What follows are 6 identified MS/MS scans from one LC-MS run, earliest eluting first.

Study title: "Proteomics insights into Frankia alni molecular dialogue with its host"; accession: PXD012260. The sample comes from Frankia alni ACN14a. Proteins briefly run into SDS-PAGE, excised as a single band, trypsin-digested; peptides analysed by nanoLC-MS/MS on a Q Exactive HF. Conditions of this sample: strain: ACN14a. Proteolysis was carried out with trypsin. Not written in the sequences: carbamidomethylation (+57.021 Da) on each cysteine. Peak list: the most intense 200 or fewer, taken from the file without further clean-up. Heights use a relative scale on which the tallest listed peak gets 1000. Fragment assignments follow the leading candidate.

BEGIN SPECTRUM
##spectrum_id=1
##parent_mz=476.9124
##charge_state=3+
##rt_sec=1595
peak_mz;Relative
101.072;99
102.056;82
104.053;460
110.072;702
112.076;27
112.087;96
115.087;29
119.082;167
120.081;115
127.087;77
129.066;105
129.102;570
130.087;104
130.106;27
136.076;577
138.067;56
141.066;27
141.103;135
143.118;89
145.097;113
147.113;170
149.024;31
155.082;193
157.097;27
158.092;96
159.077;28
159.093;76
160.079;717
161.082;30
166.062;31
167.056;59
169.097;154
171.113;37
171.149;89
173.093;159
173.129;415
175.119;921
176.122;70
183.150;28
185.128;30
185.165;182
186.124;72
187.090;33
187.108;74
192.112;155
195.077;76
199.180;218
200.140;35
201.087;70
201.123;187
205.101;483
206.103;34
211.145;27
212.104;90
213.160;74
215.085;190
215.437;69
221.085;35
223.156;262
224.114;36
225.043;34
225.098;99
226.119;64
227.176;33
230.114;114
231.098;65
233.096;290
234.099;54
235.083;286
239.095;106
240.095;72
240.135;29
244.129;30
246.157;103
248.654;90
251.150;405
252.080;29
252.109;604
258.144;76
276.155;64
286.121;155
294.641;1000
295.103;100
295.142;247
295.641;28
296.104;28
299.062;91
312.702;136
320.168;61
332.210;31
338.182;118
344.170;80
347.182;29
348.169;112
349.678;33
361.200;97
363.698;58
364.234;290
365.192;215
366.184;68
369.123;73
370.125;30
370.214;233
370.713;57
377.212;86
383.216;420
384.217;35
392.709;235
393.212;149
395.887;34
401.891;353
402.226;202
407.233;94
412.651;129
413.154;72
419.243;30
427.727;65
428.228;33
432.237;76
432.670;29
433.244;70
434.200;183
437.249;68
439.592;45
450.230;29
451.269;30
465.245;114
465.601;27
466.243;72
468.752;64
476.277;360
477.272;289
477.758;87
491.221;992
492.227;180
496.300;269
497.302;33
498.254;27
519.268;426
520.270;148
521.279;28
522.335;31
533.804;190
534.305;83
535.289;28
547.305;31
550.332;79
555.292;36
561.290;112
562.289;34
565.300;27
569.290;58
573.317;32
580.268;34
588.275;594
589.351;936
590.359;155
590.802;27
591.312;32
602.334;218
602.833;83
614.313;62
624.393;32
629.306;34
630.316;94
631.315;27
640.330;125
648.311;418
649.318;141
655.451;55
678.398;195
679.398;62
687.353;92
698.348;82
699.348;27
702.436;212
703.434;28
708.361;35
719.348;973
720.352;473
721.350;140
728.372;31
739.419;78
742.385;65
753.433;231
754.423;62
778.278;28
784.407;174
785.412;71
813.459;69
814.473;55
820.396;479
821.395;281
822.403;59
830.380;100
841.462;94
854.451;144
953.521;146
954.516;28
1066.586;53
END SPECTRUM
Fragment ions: y1 = 175.119, y4 = 434.200, y5 = 491.221, y6 = 588.275, y6++ = 294.641, b2 = 213.160, b4 = 437.249, b5 = 550.332, b7 = 678.398, b8 = 841.462, y1-NH3 = 158.092, b4-H2O = 419.243, b12-H2O++ = 561.290, a2 = 185.165, a8 = 813.459, internal PGG = 212.104, internal LSH = 338.182, internal LSHL = 451.269, H immonium = 110.072, R-NH3 immonium = 112.087, Y immonium = 136.076, y1 M+1 = 176.122, y6++ M+1 = 295.142, y6++ M+2 = 295.641, y5 M+1 = 492.227, b7 M+1 = 679.398
Sequence: VLSHLAGYPGGSDR, probability 99%
Another precursor seems to contribute: LLHLVDDKIHAR (3+), giving b2 = 227.176, y2 = 246.157, b3 = 364.234, y3 = 383.216, y4 = 496.300, y5 = 624.393, y6 = 739.419, y7 = 854.451, y8 = 953.521

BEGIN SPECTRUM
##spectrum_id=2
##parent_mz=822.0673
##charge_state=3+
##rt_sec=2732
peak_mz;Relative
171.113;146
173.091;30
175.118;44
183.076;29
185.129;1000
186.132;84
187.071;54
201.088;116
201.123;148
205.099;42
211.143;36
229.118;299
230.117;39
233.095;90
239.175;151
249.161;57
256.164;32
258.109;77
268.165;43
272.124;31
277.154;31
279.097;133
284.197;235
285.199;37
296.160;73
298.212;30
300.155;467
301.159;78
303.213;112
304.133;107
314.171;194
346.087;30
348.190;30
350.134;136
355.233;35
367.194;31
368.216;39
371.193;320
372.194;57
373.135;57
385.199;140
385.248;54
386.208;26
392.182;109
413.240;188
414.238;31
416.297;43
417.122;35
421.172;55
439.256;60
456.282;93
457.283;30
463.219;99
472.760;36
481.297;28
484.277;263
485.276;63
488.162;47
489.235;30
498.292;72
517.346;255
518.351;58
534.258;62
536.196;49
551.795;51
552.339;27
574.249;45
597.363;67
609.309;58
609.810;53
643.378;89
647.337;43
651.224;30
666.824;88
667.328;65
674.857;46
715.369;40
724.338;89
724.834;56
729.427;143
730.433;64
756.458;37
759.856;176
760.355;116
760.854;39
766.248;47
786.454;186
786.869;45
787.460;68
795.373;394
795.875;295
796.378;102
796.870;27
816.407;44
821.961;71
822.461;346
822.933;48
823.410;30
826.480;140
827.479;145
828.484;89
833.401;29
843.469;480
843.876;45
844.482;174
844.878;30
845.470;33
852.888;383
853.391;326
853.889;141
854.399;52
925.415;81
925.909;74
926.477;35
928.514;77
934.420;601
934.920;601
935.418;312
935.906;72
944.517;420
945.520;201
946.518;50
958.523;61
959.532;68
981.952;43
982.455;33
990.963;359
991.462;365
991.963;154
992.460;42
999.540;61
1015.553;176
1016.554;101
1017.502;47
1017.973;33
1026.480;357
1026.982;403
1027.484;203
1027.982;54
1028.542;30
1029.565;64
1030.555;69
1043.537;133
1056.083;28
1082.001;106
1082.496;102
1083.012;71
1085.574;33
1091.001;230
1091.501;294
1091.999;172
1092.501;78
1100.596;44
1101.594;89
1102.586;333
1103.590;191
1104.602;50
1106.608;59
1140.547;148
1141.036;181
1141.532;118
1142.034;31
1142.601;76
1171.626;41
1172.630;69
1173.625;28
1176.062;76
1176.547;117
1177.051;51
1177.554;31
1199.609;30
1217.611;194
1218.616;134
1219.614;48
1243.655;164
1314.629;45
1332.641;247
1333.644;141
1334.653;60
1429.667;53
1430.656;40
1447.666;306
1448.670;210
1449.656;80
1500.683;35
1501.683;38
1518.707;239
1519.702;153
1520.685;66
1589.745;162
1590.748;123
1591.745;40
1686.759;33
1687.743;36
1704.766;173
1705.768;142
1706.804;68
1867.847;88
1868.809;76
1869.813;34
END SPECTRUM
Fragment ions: y2 = 303.213, y3 = 416.297, y4 = 517.346, y6 = 729.427, y7 = 786.454, y8 = 843.469, y9 = 944.517, y9++ = 472.760, y10 = 1015.553, y11 = 1102.586, y11++ = 551.795, y12 = 1217.611, y12++ = 609.309, y13 = 1332.641, y13++ = 666.824, y14 = 1447.666, y14++ = 724.338, y15 = 1518.707, y15++ = 759.856, y16 = 1589.745, y16++ = 795.373, y17 = 1704.766, y17++ = 852.888, y18 = 1867.847, y18++ = 934.420, y19++ = 990.963, y20++ = 1026.480, y21++ = 1091.001, y23++ = 1176.062, b2 = 185.129, b3 = 284.197, b4 = 413.240, b5 = 484.277, b6 = 597.363, b15 = 1520.685, y12-H2O = 1199.609, y13-H2O = 1314.629, y14-H2O = 1429.667, y15-H2O = 1500.683, y15-NH3 = 1501.683, y16-NH3++ = 786.869, y17-H2O = 1686.759, y17-H2O++ = 843.876, y18-H2O++ = 925.415, y19-H2O++ = 981.952, y20-NH3++ = 1017.973, y21-H2O++ = 1082.001, a4 = 385.248, a5 = 456.282, internal AV = 171.113, internal AT = 173.091, internal EA-H2O = 183.076, internal DA = 187.071, internal EA = 201.088, internal VE-CO = 201.123, internal VE = 229.118, internal LY-CO = 249.161, internal DAA = 258.109, internal LY = 277.154, internal YD = 279.097, internal EAL-H2O = 296.160, internal AVE = 300.155, internal EAL = 314.171, internal DDD = 346.087, internal ALY = 348.190, internal YDA = 350.134, internal AVEA = 371.193, internal DAAD = 373.135, internal LYD = 392.182, internal ADDD = 417.122, internal YDAA = 421.172, internal ALYD = 463.219, b2 M+1 = 186.132, b3 M+1 = 285.199, internal AVE M+1 = 301.159, internal AVEA M+1 = 372.194, a5 M+1 = 457.283, b5 M+1 = 485.276, y4 M+1 = 518.351, y12++ M+1 = 609.810, y13++ M+1 = 667.328, y14++ M+1 = 724.834, y6 M+1 = 730.433, y15++ M+1 = 760.355, y15++ M+2 = 760.854, y7 M+1 = 787.460, y16++ M+1 = 795.875, y16++ M+2 = 796.378, y17++ M+1 = 853.391, y17++ M+2 = 853.889, y18-H2O++ M+1 = 925.909, y18++ M+1 = 934.920, y18++ M+2 = 935.418, y9 M+1 = 945.520, y9 M+2 = 946.518, y19-H2O++ M+1 = 982.455, y19++ M+1 = 991.462, y19++ M+2 = 991.963, y19++ M+3 = 992.460, y10 M+1 = 1016.554, y20++ M+1 = 1026.982, y20++ M+2 = 1027.484, y20++ M+3 = 1027.982, y21-H2O++ M+1 = 1082.496, y21++ M+1 = 1091.501, y21++ M+2 = 1091.999, y21++ M+3 = 1092.501, y11 M+1 = 1103.590, y11 M+2 = 1104.602, y12 M+1 = 1218.616, y12 M+2 = 1219.614, y13 M+1 = 1333.644, y13 M+2 = 1334.653, y14 M+1 = 1448.670, y15 M+1 = 1519.702, y16 M+1 = 1590.748, y16 M+2 = 1591.745, y17 M+1 = 1705.768
Sequence: IAVEALYDAADDDSATGGPDTIRK, probability 99%

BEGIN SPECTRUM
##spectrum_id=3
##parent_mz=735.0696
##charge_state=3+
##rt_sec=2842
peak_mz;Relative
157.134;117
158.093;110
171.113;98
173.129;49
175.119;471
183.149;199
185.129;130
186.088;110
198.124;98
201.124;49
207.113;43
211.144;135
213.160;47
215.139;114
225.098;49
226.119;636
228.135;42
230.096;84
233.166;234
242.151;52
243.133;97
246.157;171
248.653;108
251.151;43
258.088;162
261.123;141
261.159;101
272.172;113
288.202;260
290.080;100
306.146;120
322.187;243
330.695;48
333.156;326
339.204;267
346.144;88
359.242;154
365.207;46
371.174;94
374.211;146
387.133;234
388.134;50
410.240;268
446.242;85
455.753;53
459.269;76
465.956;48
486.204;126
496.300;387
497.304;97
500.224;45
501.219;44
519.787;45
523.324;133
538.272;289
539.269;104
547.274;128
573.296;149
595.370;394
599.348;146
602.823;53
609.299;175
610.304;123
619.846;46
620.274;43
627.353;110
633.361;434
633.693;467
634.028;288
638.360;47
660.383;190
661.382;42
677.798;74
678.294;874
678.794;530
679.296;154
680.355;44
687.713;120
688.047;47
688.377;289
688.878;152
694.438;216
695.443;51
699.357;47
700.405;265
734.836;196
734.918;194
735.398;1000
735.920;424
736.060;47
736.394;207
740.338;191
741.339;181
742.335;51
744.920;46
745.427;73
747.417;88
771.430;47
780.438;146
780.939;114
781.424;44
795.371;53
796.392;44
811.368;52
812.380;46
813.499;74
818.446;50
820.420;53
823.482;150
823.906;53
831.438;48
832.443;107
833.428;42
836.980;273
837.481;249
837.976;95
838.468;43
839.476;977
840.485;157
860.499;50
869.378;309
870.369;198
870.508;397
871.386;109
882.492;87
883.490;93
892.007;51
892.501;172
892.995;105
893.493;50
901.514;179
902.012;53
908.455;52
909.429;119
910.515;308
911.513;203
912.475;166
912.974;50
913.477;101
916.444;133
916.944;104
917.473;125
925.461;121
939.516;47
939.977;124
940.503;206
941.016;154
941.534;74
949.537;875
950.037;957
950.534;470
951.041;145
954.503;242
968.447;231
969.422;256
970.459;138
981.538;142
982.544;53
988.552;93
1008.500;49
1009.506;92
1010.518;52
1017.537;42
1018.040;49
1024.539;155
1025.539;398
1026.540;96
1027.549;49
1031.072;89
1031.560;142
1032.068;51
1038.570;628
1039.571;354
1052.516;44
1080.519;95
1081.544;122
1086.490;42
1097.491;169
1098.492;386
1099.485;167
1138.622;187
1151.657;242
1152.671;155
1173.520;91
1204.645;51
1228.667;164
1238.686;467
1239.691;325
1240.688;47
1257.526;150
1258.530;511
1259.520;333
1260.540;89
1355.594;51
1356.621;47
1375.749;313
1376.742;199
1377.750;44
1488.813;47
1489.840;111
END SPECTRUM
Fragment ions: y1 = 175.119, y2 = 246.157, y3 = 359.242, y4 = 496.300, y4++ = 248.653, y5 = 595.370, y6 = 694.438, y7 = 823.482, y8 = 910.515, y10 = 1038.570, y10++ = 519.787, y11 = 1151.657, y12 = 1238.686, y12++ = 619.846, y13 = 1375.749, y13++ = 688.377, y14++ = 744.920, y15++ = 780.438, y16++ = 836.980, y18++ = 949.537, y18+++ = 633.361, y19++ = 1031.072, y19+++ = 687.713, b3 = 306.146, y1-NH3 = 158.093, y8-H2O = 892.501, y15-H2O++ = 771.430, y17-H2O++ = 892.007, y18-NH3++ = 941.016, b12-H2O = 1204.645, b12-H2O++ = 602.823, internal LGA = 242.151, internal ALH = 322.187, internal PQL = 339.204, internal PQLA = 410.240, internal PQLAL = 523.324, internal PQLALH = 660.383, y4 M+1 = 497.304, y18+++ M+1 = 633.693, y18+++ M+2 = 634.028, internal PQLALH M+1 = 661.382, y19+++ M+1 = 688.047, y13++ M+1 = 688.878, y6 M+1 = 695.443, y14++ M+1 = 745.427, y15++ M+1 = 780.939, y16++ M+1 = 837.481, y16++ M+2 = 837.976, y8 M+1 = 911.513, y18++ M+1 = 950.037, y18++ M+2 = 950.534, y18++ M+3 = 951.041, y10 M+1 = 1039.571, y11 M+1 = 1152.671, y12 M+1 = 1239.691, y12 M+2 = 1240.688, y13 M+1 = 1376.742, y13 M+2 = 1377.750
Sequence: AAYPQLALHSLGASEVVHIAR, probability 99%

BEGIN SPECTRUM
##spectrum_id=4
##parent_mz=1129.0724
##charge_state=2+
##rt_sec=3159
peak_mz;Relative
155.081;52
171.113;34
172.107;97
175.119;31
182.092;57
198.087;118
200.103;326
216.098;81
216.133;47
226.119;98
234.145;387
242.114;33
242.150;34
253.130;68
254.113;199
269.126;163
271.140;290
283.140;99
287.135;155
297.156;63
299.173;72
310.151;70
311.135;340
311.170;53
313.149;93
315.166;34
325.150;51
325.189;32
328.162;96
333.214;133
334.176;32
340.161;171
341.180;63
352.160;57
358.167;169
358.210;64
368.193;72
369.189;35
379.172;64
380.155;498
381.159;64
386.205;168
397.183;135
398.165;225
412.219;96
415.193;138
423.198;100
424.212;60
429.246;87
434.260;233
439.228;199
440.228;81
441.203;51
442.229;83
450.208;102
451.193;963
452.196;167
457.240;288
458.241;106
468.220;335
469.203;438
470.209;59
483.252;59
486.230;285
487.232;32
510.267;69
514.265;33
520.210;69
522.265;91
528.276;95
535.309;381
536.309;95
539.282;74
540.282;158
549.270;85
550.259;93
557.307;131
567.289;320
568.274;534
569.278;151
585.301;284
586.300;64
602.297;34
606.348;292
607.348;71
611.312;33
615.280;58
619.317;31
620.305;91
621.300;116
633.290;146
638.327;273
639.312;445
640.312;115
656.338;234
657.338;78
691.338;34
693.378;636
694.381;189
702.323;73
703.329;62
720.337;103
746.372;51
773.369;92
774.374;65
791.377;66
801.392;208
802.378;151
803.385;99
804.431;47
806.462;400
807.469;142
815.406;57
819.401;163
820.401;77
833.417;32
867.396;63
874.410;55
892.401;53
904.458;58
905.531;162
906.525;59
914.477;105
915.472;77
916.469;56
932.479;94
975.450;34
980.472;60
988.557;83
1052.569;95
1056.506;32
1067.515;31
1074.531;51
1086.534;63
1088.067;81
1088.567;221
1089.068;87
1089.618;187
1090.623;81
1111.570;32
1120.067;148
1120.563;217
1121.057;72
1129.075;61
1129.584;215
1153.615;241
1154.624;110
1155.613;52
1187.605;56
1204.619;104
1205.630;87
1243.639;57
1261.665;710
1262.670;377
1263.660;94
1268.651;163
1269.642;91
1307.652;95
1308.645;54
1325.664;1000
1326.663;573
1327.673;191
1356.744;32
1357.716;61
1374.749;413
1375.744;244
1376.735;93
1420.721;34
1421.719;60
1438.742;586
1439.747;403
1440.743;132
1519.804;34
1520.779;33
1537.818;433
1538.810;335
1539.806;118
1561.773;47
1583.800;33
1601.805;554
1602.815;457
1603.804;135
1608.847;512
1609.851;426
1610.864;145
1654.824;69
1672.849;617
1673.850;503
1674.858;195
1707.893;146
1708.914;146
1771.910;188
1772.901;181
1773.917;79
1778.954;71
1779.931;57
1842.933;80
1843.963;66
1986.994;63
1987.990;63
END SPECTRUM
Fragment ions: y2 = 234.145, y3 = 333.214, y4 = 434.260, y5 = 535.309, y6 = 606.348, y7 = 693.378, y8 = 806.462, y9 = 905.531, y10 = 1052.569, y11 = 1153.615, y12 = 1268.651, y13 = 1325.664, y14 = 1438.742, y15 = 1601.805, y16 = 1672.849, y17 = 1771.910, y18 = 1842.933, y20 = 1986.994, b2 = 200.103, b3 = 271.140, b4 = 328.162, b5 = 415.193, b6 = 486.230, b7 = 585.301, b8 = 656.338, b9 = 819.401, b10 = 932.479, y2-H2O = 216.133, y11-CH4SO = 1089.618, y13-CH4SO = 1261.665, y13-H2O = 1307.652, y14-CH4SO = 1374.749, y14-H2O = 1420.721, y14-NH3 = 1421.719, y15-CH4SO = 1537.818, y15-H2O = 1583.800, y16-CH4SO = 1608.847, y16-H2O = 1654.824, y18-CH4SO = 1778.954, b2-H2O = 182.092, b3-H2O = 253.130, b3-NH3 = 254.113, b4-H2O = 310.151, b4-NH3 = 311.135, b5-H2O = 397.183, b5-NH3 = 398.165, b6-H2O = 468.220, b6-NH3 = 469.203, b7-H2O = 567.289, b7-NH3 = 568.274, b8-H2O = 638.327, b8-NH3 = 639.312, b9-NH3 = 802.378, b10-H2O = 914.477, b12-H2O = 1086.534, a2 = 172.107, a7 = 557.307, precursor-H2O++ = 1120.067, precursor++ = 1129.075, internal AV = 171.113, internal AGS-H2O = 198.087, internal AGS = 216.098, internal AVA = 242.150, internal AAGS = 287.135, internal GSAV = 315.166, internal VAY = 334.176, b6-NH3 M+1 = 470.209, b6 M+1 = 487.232, y5 M+1 = 536.309, b7-NH3 M+1 = 569.278, b7 M+1 = 586.300, y6 M+1 = 607.348, b8-NH3 M+1 = 640.312, b8 M+1 = 657.338, y7 M+1 = 694.381, b9-NH3 M+1 = 803.385, y8 M+1 = 807.469, b9 M+1 = 820.401, b10-H2O M+1 = 915.472, b10-H2O M+2 = 916.469, y11-CH4SO M+1 = 1090.623, precursor-H2O++ M+1 = 1120.563, precursor-H2O++ M+2 = 1121.057, y11 M+1 = 1154.624, y13-CH4SO M+1 = 1262.670, y13-H2O M+1 = 1308.645, y13 M+1 = 1326.663, y13 M+2 = 1327.673, y14-CH4SO M+1 = 1375.744, y14 M+1 = 1439.747, y14 M+2 = 1440.743, y15-CH4SO M+1 = 1538.810, y15-CH4SO M+2 = 1539.806, y15 M+1 = 1602.815, y16-CH4SO M+1 = 1609.851, y16-CH4SO M+2 = 1610.864, y16 M+1 = 1673.850, y16 M+2 = 1674.858, y17 M+1 = 1772.901, y17 M+2 = 1773.917, y20 M+1 = 1987.990
Sequence: QAAGSAVAYLGDTM[Oxidation]VLSATTVSK, probability 99%

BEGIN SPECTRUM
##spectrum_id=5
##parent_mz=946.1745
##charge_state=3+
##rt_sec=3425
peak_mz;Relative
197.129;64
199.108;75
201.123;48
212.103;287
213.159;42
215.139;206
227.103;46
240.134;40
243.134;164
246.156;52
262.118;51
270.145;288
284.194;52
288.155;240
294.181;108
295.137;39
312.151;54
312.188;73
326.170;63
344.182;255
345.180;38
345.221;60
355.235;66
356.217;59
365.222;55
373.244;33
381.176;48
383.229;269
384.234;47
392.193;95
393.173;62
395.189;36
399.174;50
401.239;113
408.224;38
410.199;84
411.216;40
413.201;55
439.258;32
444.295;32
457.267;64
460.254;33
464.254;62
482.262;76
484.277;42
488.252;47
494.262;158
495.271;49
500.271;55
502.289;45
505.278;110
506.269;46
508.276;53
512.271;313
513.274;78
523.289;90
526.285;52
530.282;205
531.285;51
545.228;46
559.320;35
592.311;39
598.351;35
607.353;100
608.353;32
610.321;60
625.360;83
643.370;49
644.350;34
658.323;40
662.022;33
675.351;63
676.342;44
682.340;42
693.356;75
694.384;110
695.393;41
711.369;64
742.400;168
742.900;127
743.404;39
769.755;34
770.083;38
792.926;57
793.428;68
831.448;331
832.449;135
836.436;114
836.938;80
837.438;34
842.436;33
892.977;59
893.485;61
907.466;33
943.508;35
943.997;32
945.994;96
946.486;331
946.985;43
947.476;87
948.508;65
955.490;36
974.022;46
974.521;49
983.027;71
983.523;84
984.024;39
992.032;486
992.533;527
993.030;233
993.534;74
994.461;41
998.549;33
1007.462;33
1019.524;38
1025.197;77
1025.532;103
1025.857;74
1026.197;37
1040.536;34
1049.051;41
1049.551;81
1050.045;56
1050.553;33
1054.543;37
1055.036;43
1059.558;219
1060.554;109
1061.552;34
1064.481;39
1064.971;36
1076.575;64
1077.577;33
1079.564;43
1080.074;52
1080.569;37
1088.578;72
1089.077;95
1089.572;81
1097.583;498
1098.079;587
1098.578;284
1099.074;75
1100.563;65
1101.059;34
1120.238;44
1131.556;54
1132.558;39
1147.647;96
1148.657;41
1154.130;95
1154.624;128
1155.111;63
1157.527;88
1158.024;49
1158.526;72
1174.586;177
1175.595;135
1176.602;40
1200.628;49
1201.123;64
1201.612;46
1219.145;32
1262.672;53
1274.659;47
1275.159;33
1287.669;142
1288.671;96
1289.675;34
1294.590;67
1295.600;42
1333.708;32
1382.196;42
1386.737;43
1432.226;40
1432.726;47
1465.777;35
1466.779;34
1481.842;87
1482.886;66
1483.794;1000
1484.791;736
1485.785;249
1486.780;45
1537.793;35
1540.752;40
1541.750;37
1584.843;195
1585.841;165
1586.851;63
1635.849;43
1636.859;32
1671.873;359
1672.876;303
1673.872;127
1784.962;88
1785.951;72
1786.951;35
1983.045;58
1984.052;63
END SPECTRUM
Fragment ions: y2 = 246.156, y3 = 345.221, y4 = 444.295, y5 = 607.353, y6 = 694.384, y7 = 831.448, y9 = 1059.558, y10 = 1174.586, y11 = 1287.669, y12 = 1386.737, y13 = 1483.794, y13++ = 742.400, y14 = 1584.843, y14++ = 792.926, y15 = 1671.873, y15++ = 836.436, y16 = 1784.962, y16++ = 892.977, y17++ = 943.508, y18 = 1983.045, y18++ = 992.032, y19++ = 1049.051, y20++ = 1097.583, y21++ = 1154.130, b3 = 288.155, b4 = 401.239, b5 = 530.282, b6 = 643.370, y13-H2O = 1465.777, y18-H2O++ = 983.027, y19-NH3++ = 1040.536, y20-H2O++ = 1088.578, b3-H2O = 270.145, b4-H2O = 383.229, b5-H2O = 512.271, b6-H2O = 625.360, b11-H2O = 1147.647, a4 = 373.244, a5 = 502.289, internal PV = 197.129, internal PT = 199.108, internal VT = 201.123, internal PN = 212.103, internal VL = 213.159, internal TI = 215.139, internal IE = 243.134, internal TIE-H2O = 326.170, internal TIE = 344.182, internal IEL = 356.217, internal TIEL = 457.267, internal PTLST = 500.271, internal PNPTL = 523.289, internal PNPTLS = 610.321, b4-H2O M+1 = 384.234, b5-H2O M+1 = 513.274, b5 M+1 = 531.285, y5 M+1 = 608.353, y6 M+1 = 695.393, y13++ M+1 = 742.900, y13++ M+2 = 743.404, y14++ M+1 = 793.428, y7 M+1 = 832.449, y15++ M+1 = 836.938, y15++ M+2 = 837.438, y16++ M+1 = 893.485, y18-H2O++ M+1 = 983.523, y18-H2O++ M+2 = 984.024, y18++ M+1 = 992.533, y18++ M+2 = 993.030, y18++ M+3 = 993.534, y19++ M+1 = 1049.551, y19++ M+2 = 1050.045, y19++ M+3 = 1050.553, y9 M+1 = 1060.554, y9 M+2 = 1061.552, y20-H2O++ M+1 = 1089.077, y20-H2O++ M+2 = 1089.572, y20++ M+1 = 1098.079, y20++ M+2 = 1098.578, y20++ M+3 = 1099.074, b11-H2O M+1 = 1148.657, y21++ M+1 = 1154.624, y10 M+1 = 1175.595, y10 M+2 = 1176.602, y11 M+1 = 1288.671, y11 M+2 = 1289.675, y13-H2O M+1 = 1466.779, y13 M+1 = 1484.791, y13 M+2 = 1485.785, y13 M+3 = 1486.780, y14 M+1 = 1585.841, y14 M+2 = 1586.851, y15 M+1 = 1672.876, y15 M+2 = 1673.872, y16 M+1 = 1785.951, y16 M+2 = 1786.951, y18 M+1 = 1984.052
Sequence: SVTIELPNPTLSTPVLDLDHSYVVAR, probability 99%

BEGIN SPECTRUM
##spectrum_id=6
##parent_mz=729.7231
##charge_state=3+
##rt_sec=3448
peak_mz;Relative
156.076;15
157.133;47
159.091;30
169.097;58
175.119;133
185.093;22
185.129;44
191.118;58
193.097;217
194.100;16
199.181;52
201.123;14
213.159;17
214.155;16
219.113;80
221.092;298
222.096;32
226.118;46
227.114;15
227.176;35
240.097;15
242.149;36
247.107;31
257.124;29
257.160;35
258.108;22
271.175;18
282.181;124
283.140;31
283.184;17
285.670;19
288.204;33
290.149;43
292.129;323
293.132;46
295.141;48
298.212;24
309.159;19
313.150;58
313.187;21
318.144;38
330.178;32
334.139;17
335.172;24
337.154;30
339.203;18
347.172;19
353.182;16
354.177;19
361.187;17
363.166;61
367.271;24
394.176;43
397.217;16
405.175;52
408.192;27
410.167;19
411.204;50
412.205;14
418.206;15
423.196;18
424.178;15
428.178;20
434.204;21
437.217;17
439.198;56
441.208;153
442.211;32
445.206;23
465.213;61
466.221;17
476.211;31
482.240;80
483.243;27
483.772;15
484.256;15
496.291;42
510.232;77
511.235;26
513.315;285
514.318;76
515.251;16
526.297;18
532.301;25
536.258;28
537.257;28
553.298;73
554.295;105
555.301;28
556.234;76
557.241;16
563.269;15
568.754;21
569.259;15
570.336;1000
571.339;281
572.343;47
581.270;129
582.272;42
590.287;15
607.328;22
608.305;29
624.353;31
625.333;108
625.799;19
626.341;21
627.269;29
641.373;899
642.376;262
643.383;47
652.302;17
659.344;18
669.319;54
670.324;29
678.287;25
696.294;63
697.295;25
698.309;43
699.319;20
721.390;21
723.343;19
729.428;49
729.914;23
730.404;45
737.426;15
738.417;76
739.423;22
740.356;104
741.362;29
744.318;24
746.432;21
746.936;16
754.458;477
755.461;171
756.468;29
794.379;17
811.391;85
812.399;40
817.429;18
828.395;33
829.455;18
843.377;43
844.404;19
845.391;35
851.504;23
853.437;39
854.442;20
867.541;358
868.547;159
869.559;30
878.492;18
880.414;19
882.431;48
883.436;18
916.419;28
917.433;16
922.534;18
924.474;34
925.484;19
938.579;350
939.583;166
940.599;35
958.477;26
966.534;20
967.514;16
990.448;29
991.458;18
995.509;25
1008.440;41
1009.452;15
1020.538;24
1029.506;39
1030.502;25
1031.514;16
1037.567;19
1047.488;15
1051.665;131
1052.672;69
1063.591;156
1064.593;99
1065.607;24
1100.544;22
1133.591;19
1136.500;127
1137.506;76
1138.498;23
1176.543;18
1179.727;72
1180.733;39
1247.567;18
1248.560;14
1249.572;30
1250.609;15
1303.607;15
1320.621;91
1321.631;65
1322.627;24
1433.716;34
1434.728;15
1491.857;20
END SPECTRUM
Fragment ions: y1 = 175.119, y2 = 288.204, y4 = 513.315, y4++ = 257.160, y5 = 570.336, y5++ = 285.670, y6 = 641.373, y7 = 754.458, y8 = 867.541, y9 = 938.579, y10 = 1051.665, y11 = 1179.727, y14 = 1491.857, y14++ = 746.432, b2 = 221.092, b3 = 292.129, b4 = 439.198, b5 = 510.232, b6 = 581.270, b7 = 696.294, b10 = 1008.440, b11 = 1136.500, b12 = 1249.572, b13 = 1320.621, b14 = 1433.716, y2-NH3 = 271.175, y4-NH3 = 496.291, y6-NH3 = 624.353, y7-NH3 = 737.426, b7-H2O = 678.287, b13-NH3 = 1303.607, a2 = 193.097, a4 = 411.204, a5 = 482.240, internal LA-CO = 157.133, internal PS = 185.093, internal LA = 185.129, internal AF-CO = 191.118, internal LL-CO = 199.181, internal QL-CO = 214.155, internal AF = 219.113, internal PQ = 226.118, internal LL = 227.176, internal QL = 242.149, internal QQ = 257.124, internal AAD = 258.108, internal GPQ = 283.140, internal AFA = 290.149, internal PSQ-H2O = 295.141, internal LAL = 298.212, internal PSQ = 313.150, internal QLA = 313.187, internal PQI = 339.203, internal AGPQ = 354.177, internal AFAA = 361.187, internal FAAD = 405.175, internal DPSQ = 428.178, internal PSQQ = 441.208, internal PSQQL = 554.295, internal PSQQLA = 625.333, a2 M+1 = 194.100, b2 M+1 = 222.096, b3 M+1 = 293.132, a4 M+1 = 412.205, internal PSQQ M+1 = 442.211, a5 M+1 = 483.243, b5 M+1 = 511.235, y4 M+1 = 514.318, internal PSQQL M+1 = 555.301, y5 M+1 = 571.339, y5 M+2 = 572.343, b6 M+1 = 582.272, internal PSQQLA M+1 = 626.341, y6 M+1 = 642.376, y6 M+2 = 643.383, b7 M+1 = 697.295, y14++ M+1 = 746.936, y7 M+1 = 755.461, y7 M+2 = 756.468, y8 M+1 = 868.547, y9 M+1 = 939.583, b10 M+1 = 1009.452, y10 M+1 = 1052.672, b11 M+1 = 1137.506, y11 M+1 = 1180.733, b13 M+1 = 1321.631, b13 M+2 = 1322.627, b14 M+1 = 1434.728
Sequence: GYAFAADPSQQLALLAGPQIR, probability 99%